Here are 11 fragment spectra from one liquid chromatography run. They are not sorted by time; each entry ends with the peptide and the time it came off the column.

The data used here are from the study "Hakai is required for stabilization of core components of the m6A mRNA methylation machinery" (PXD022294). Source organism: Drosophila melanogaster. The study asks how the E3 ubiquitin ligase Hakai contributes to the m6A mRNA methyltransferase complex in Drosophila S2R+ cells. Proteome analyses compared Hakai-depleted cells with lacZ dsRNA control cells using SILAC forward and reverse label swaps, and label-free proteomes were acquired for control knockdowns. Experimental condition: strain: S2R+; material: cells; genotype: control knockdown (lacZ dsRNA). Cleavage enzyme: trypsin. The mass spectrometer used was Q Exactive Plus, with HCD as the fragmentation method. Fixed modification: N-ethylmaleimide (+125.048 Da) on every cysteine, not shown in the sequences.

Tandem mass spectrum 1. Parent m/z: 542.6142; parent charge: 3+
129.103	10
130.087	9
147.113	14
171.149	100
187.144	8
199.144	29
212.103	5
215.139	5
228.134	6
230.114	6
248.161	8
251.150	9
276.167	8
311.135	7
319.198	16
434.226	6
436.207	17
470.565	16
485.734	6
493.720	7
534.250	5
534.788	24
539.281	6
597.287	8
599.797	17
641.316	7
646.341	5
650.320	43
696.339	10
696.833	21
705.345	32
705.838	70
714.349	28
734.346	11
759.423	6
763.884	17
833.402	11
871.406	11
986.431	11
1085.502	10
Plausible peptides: {"VVQTIVDHHYDATK": "very high, 99%"}
Peak annotations:
y1-H2O 129.10
y1-NH3 130.09
y1 147.11
a2 171.15
int TI-CO 187.14
b2 199.14
int QT-H2O 212.10
int TI 215.14
int VQ 228.13
int QT 230.11
y2 248.16
y3 319.20
y4 434.23
y7²⁺ 436.21
y8²⁺ 493.72
y9-H2O²⁺ 534.25
y5 597.29
y10²⁺ 599.80
y11-H2O²⁺ 641.32
y11²⁺ 650.32
y12-H2O²⁺ 705.35
y12-NH3²⁺ 705.84
y12²⁺ 714.35
y6 734.35
y13²⁺ 763.88
y7 871.41
y8 986.43
y9 1085.50
Recorded at 62.9 min

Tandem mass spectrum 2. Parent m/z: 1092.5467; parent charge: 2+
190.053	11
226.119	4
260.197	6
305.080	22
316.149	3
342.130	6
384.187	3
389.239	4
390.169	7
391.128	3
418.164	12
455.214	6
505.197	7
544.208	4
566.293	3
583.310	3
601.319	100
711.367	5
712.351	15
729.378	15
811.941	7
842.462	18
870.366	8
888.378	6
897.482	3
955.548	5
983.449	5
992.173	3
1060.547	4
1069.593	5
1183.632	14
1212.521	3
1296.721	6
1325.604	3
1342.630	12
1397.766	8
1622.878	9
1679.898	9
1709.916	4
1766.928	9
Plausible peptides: {"[Acetyl]-M[Oxidation]DLSGPQTLNNILQPDELK": "very high, 99%"}
Peak annotations:
b1 190.05
int PQ 226.12
y2 260.20
b2 305.08
int DLS 316.15
int PDE 342.13
int GPQT 384.19
y3 389.24
a3 390.17
b3 418.16
int PDEL 455.21
b4 505.20
b5-H2O 544.21
y5-H2O 583.31
y5 601.32
y6-H2O 711.37
y6-NH3 712.35
y6 729.38
y14²⁺ 811.94
y7 842.46
b8-H2O 870.37
b8 888.38
y8 955.55
b9-H2O 983.45
p-CH4SO²⁺ 1060.55
y9 1069.59
y10 1183.63
b11-NH3 1212.52
y11 1296.72
b12-NH3 1325.60
b12 1342.63
y12 1397.77
y14 1622.88
y15 1679.90
y16 1766.93
Recorded at 207.1 min

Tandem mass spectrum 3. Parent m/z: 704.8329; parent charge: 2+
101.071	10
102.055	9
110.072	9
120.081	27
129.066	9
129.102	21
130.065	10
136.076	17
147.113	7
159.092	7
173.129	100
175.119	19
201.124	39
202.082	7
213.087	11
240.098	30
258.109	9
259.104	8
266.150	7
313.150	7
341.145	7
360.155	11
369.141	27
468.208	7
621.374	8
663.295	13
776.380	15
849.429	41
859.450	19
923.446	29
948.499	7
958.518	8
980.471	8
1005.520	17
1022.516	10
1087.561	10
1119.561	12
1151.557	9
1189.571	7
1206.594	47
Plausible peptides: {"EQEVFLCM[Oxidation]LR": "very high, 99%"}
Peak annotations:
immonium Q 101.07
a1 102.06
immonium F 120.08
y1 175.12
b2-H2O 240.10
b2 258.11
b3-H2O 369.14
b4-H2O 468.21
y4 663.30
y5 776.38
y6-CH4SO 859.45
y6 923.45
y7-CH4SO 958.52
y7 1022.52
y8-CH4SO 1087.56
y8 1151.56
Likely co-fragmented peptide: TVSNGVCSVFLR (2+), giving b2 201.12, y5 621.37, y6 849.43, y7 948.50, y8 1005.52, y9 1119.56, y10 1206.59
Recorded at 167.1 min

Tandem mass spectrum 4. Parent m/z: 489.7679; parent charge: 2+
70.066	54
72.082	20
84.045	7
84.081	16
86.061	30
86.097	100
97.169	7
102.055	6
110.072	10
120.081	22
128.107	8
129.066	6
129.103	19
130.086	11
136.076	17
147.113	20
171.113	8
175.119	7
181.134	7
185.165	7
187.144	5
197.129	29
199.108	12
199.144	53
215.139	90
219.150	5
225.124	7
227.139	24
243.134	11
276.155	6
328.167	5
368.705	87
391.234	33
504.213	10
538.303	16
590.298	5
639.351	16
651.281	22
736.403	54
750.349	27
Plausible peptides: {"EIPTFPFK": "very high, 99%"}
Peak annotations:
immonium P 70.07
immonium E-H2O 84.05
immonium K-NH3 84.08
immonium L/I 86.10
a1 102.06
immonium F 120.08
y1-H2O 129.10
y1-NH3 130.09
y1 147.11
int PT-CO 171.11
int PT 199.11
a2 215.14
b2-H2O 225.12
b2 243.13
y6²⁺ 368.71
y3 391.23
y4 538.30
int PTFPF 590.30
y5 639.35
y6 736.40
Recorded at 151.6 min

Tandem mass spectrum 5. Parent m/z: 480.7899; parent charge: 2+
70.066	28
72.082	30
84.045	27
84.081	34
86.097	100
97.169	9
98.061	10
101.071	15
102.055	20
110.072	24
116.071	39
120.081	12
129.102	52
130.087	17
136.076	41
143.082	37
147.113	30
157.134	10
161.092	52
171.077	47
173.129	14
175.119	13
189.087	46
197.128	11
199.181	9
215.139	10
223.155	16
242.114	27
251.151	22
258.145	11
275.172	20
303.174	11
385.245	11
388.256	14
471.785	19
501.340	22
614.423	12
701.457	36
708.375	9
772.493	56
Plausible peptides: {"STASILIQK": "very high, 99%"}
Peak annotations:
immonium Q-NH3 84.05
immonium K-NH3 84.08
immonium L/I 86.10
immonium Q 101.07
y1-H2O 129.10
y1-NH3 130.09
y1 147.11
a2 161.09
b2-H2O 171.08
b2 189.09
b3-H2O 242.11
y2-NH3 258.15
y2 275.17
int ASIL 385.25
y3 388.26
p-H2O²⁺ 471.79
y4 501.34
y5 614.42
y6 701.46
y7 772.49
Recorded at 81.0 min

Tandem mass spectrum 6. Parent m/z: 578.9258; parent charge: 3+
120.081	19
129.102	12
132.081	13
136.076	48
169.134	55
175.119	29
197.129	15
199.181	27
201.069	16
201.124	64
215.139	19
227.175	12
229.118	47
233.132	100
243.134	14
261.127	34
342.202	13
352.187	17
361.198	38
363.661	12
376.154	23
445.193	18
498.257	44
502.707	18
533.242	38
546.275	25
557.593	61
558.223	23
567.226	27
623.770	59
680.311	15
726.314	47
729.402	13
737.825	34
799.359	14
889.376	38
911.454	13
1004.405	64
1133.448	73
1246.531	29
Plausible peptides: {"M[Oxidation]LDILEDYCHWR": "very high, 99%"}
Peak annotations:
immonium Y 136.08
y1 175.12
b2-CH4SO 197.13
int IL-CO 199.18
int LD-CO 201.12
int LE-CO 215.14
int IL 227.18
int LD 229.12
a2 233.13
int LE 243.13
b2 261.13
int LDI 342.20
y2 361.20
y4²⁺ 363.66
b3 376.15
y5²⁺ 445.19
y3 498.26
y6²⁺ 502.71
p-CH4SO³⁺ 557.59
y7-H2O²⁺ 558.22
y7²⁺ 567.23
y8²⁺ 623.77
y9²⁺ 680.31
y4 726.31
y10²⁺ 737.83
y5 889.38
y6 1004.41
y7 1133.45
y8 1246.53
Recorded at 194.7 min

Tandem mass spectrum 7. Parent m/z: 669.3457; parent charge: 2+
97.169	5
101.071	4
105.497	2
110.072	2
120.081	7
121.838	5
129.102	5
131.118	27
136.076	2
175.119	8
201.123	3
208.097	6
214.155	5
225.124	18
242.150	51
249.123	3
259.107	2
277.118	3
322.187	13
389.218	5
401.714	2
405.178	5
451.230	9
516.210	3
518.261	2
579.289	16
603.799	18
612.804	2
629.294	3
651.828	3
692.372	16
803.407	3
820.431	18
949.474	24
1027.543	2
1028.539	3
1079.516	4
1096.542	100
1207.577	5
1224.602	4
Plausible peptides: {"IQFEQLQEFR": "very high, 99%"}
Peak annotations:
immonium Q 101.07
immonium F 120.08
y1 175.12
a2 214.16
b2-NH3 225.12
b2 242.15
int FE-CO 249.12
int FE-H2O 259.11
int FE 277.12
y2 322.19
b3 389.22
y6-H2O²⁺ 401.71
int QFE 405.18
y3 451.23
b4 518.26
y4 579.29
y9-H2O²⁺ 603.80
y9²⁺ 612.80
b5-NH3 629.29
y5 692.37
y6-NH3 803.41
y6 820.43
y7 949.47
y8-NH3 1079.52
y8 1096.54
y9-NH3 1207.58
y9 1224.60
Recorded at 148.5 min

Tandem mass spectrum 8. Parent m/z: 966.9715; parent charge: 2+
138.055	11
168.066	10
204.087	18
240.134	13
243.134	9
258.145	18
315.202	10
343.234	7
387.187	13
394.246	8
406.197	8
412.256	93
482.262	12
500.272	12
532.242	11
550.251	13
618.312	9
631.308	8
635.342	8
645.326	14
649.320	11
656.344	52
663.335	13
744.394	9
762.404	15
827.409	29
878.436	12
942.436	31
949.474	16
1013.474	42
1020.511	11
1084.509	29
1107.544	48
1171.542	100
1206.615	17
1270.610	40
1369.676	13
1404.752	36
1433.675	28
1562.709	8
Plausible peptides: {"LGSLEYVSAADGNPM[Oxidation]PPAK": "very high, 99%"}
Peak annotations:
b3-H2O 240.13
int LE 243.13
b3 258.15
y3 315.20
int GSLE 387.19
y4-H2O 394.25
int LEY 406.20
y4 412.26
b5-H2O 482.26
b5 500.27
a6 635.34
b6-H2O 645.33
y6 656.34
b6 663.34
b7-H2O 744.39
b7 762.40
y8 827.41
y9-CH4SO 878.44
y9 942.44
y10-CH4SO 949.47
y10 1013.47
y11-CH4SO 1020.51
y11 1084.51
y12-CH4SO 1107.54
y12 1171.54
y13-CH4SO 1206.62
y13 1270.61
y14-CH4SO 1369.68
y14 1433.68
y15 1562.71
Recorded at 117.1 min

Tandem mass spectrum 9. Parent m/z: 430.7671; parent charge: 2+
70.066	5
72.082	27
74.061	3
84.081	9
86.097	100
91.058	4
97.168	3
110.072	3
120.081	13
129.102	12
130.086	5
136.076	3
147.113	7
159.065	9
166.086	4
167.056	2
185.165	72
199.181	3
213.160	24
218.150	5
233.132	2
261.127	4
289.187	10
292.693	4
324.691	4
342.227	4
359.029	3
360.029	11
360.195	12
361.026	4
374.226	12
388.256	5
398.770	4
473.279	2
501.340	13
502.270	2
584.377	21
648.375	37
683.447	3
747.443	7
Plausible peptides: {"LVM[Oxidation]LVAAK": "very high, 99%"}
Peak annotations:
immonium V 72.08
immonium K-NH3 84.08
immonium L/I 86.10
y1-H2O 129.10
y1-NH3 130.09
y1 147.11
a2 185.17
b2 213.16
y2 218.15
int M[Oxidation]L-CO 233.13
int M[Oxidation]L 261.13
y3 289.19
y6-CH4SO²⁺ 292.69
y6²⁺ 324.69
y7-CH4SO²⁺ 342.23
b3 360.20
y7²⁺ 374.23
y4 388.26
p-CH4SO²⁺ 398.77
b4 473.28
y5 501.34
y6-CH4SO 584.38
y6 648.38
y7-CH4SO 683.45
y7 747.44
Recorded at 84.7 min

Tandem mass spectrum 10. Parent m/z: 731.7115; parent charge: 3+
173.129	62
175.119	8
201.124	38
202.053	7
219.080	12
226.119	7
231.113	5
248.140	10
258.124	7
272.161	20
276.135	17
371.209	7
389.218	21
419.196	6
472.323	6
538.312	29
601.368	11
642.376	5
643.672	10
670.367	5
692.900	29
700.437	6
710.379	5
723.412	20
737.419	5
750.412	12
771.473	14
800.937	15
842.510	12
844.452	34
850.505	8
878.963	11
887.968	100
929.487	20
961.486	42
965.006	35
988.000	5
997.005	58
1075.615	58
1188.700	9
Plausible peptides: {"SLAM[Oxidation]SSTDTGRDLAAVEALIR": "very high, 99%"}
Peak annotations:
a2 173.13
y1 175.12
b2 201.12
int AM[Oxidation] 219.08
b3 272.16
b4 419.20
y4 472.32
y5 601.37
y12²⁺ 642.38
y13²⁺ 692.90
y6 700.44
p-CH4SO³⁺ 710.38
y14²⁺ 750.41
y7 771.47
y15²⁺ 800.94
y8 842.51
y16²⁺ 844.45
y17-H2O²⁺ 878.96
y17²⁺ 887.97
y18-CH4SO²⁺ 929.49
y18²⁺ 961.49
y19-CH4SO²⁺ 965.01
y19-H2O²⁺ 988.00
y19²⁺ 997.01
Recorded at 191.1 min

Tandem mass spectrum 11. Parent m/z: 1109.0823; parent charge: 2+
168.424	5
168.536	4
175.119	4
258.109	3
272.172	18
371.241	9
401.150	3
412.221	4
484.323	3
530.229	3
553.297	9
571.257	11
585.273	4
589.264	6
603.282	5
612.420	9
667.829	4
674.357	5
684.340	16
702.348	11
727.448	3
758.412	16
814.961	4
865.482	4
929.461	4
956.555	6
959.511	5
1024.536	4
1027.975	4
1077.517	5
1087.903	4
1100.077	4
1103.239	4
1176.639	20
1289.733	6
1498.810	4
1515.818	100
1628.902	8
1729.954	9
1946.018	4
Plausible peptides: {"VAEGMTLPELGYTQDKIVPR": "very high, 99%"}
Peak annotations:
y1 175.12
int AEG 258.11
y2 272.17
y3 371.24
y4 484.32
b6-H2O 571.26
b6 589.26
y5 612.42
a7 674.36
b7-H2O 684.34
b7 702.35
y6 727.45
y13²⁺ 758.41
y14²⁺ 814.96
y15²⁺ 865.48
y8 956.56
y17²⁺ 959.51
p-H2O²⁺ 1100.08
y10 1176.64
y11 1289.73
y13-NH3 1498.81
y13 1515.82
y14 1628.90
y15 1729.95
b18 1946.02
Recorded at 162.6 min